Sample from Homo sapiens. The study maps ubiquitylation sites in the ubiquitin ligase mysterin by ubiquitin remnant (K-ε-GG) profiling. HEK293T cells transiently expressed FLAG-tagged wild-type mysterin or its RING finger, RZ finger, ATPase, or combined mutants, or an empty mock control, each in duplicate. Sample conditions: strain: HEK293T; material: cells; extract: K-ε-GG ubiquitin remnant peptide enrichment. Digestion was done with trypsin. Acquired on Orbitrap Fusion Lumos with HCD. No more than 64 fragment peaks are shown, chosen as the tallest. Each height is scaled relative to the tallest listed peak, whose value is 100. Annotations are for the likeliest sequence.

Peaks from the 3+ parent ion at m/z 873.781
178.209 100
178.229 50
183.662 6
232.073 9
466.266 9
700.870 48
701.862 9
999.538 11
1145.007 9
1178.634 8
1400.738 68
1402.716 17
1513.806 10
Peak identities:
232.073,b(2)
466.266,int(PPASL)
700.870,y(12)++
1400.738,y(12)
1513.806,y(13)
Proposed peptide: AC[Carbamidomethyl]LDYPVTSVLPPASLC[Carbamidomethyl]K[GG]LSSAR (60%)
Measured neutral mass: 2618.321 Da